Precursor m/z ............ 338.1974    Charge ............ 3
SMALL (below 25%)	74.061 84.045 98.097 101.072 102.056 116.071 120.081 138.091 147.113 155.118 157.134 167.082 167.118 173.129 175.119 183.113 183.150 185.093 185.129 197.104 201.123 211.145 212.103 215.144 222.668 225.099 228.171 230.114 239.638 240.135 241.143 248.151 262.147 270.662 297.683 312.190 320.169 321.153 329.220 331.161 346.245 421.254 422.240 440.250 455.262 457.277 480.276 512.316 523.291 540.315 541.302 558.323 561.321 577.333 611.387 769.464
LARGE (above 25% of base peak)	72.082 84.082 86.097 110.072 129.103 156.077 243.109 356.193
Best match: KVTQTVLSH, confident, 99%
Modifications: none
Molecular formula: C44H77N13O14
Precursor mass error: -0.9 ppm
Matched intensity: 73%
Bonds covered: 7 of 8
Peak identities:
72.08 → imm. V
74.06 → imm. T
84.05 → imm. Q-NH3
84.08 → imm. K-NH3
86.10 → imm. L/I
101.07 → imm. Q
110.07 → imm. H
156.08 → y1
173.13 → int VT-CO
183.11 → int VT-H2O
201.12 → int VT
211.15 → b2-NH3
212.10 → int TQ-H2O
225.10 → y2-H2O
228.17 → b2
230.11 → int TQ
243.11 → y2
270.66 → b5-H2O^2
312.19 → b3-NH3
329.22 → b3
331.16 → int TQT
356.19 → y3
440.25 → b4-NH3
455.26 → y4
457.28 → b4
540.32 → b5-H2O
541.30 → b5-NH3
558.32 → b5

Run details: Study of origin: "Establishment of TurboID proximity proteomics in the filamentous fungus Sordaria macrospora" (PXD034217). Material from Sordaria macrospora was analysed. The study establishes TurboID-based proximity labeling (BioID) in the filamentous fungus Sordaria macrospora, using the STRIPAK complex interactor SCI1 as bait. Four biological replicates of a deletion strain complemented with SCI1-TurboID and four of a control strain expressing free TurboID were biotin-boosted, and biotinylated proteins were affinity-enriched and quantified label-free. Sample conditions: material: mycelium; medium: Sordaria Westergaard's medium with 50 nM biotin and 40 mg/L arginine; time: 4 days growth; treatment: biotin boost 10 µM, 30 min; extract: biotin affinity purification (Strep-Tactin). Peptides were produced with trypsin as the protease. Instrument used: Q Exactive HF. The software merged each recognised isotope cluster into one peak at charge 1.